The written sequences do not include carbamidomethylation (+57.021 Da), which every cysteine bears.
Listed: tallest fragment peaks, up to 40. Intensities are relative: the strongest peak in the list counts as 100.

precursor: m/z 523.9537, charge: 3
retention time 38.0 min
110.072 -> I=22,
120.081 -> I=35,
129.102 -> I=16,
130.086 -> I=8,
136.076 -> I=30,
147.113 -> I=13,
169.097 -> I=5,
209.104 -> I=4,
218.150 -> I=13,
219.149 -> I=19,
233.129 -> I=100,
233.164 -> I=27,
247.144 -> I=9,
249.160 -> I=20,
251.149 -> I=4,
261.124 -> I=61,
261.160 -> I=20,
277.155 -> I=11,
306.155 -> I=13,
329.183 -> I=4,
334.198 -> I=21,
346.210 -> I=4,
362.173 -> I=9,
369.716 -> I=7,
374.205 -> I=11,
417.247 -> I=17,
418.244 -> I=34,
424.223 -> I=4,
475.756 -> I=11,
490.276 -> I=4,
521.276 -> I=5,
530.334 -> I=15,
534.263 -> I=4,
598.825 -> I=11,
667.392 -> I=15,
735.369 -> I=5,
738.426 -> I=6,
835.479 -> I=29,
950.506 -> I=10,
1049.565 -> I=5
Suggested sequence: PYIFVDPAHIAQAK - 99%
Modified residues: none
Calculated monoisotopic mass: 1568.8351 Da
Error: +2.6 ppm
Explained intensity: 99%
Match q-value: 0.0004
Measured neutral mass: 1568.839 Da
Order taken from the database: P1-Y2
Fragment annotation:
- immonium H, 110.072
- immonium F, 120.081
- y1-H2O, 129.102
- y1-NH3, 130.086
- immonium Y, 136.076
- y1, 147.113
- int PA, 169.097
- int AH, 209.104
- y2, 218.150
- int FV-CO, 219.149
- a2, 233.129
- int IF-CO, 233.164
- int FV, 247.144
- int YI-CO, 249.160
- int HI, 251.149
- b2, 261.124
- int IF, 261.160
- int YI, 277.155
- int PAH, 306.155
- y3-NH3, 329.183
- y6++, 334.198
- y3, 346.210
- int FVD, 362.173
- y7++, 369.716
- b3, 374.205
- y4, 417.247
- y8++, 418.244
- int YIF, 424.223
- y9++, 475.756
- int PAHIA, 490.276
- b4, 521.276
- y5, 530.334
- y11++, 598.825
- y6, 667.392
- b6, 735.369
- y7, 738.426
- y8, 835.479
- y9, 950.506
- y10, 1049.565

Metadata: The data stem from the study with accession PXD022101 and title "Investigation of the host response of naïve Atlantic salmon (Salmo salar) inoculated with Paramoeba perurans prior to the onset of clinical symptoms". The sample was obtained from Salmo salar. Conditions of this sample: material: blood serum. The digest was prepared with trypsin. The fragmentation method was HCD, and the measurements were made on Q Exactive.